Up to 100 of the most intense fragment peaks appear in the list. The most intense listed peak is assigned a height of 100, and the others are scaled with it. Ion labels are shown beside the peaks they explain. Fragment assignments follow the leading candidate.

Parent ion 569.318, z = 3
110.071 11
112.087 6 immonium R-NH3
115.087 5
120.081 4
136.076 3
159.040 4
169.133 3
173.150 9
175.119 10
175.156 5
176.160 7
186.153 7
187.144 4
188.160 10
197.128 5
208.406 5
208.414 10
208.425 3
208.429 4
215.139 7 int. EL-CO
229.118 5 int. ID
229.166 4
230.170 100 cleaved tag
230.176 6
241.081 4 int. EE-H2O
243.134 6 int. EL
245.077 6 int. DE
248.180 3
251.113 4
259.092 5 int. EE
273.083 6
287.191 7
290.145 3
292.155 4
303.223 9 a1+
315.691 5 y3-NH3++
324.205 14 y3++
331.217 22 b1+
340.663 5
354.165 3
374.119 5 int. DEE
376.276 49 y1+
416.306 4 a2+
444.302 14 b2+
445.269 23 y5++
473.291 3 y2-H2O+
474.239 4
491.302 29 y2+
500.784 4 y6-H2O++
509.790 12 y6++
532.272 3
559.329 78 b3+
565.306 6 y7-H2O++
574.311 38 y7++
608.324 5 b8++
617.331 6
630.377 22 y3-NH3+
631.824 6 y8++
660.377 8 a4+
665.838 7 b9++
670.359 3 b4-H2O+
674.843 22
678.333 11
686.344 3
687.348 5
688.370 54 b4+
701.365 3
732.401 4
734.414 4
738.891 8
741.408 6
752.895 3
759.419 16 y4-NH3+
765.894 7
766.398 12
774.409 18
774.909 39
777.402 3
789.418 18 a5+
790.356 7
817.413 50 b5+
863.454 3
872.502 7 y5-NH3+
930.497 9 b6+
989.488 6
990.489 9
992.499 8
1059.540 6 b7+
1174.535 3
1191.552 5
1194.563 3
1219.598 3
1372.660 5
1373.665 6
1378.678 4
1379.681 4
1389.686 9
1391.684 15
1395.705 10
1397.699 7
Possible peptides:
  (tmt)-TIDEELERDK(tmt) (99%)
Modified residues: a TMT 6/10/11-plex tag on the N-terminus and a TMT 6/10/11-plex tag on K10; Elemental formula: C67[13C]8H126N16[15N]2O26; Calculated mass: 1704.9300 Da; Share of listed intensity explained: 61%; Cleavages seen: 9 of 9; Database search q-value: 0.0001; From protein: Thioredoxin-related transmembrane protein 2 (TMX2, Q9Y320); Location: 145-154; Species: Homo sapiens; Neutral mass: 1704.932 Da

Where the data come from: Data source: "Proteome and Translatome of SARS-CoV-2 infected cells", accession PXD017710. In terms of species, the sample is from Homo sapiens. Conditions of this sample: run type: fraction series; material: cells; fraction: 1. Enzymatic digestion was performed using trypsin. Tandem mass spectra were obtained on Q Exactive HF by means of HCD fragmentation.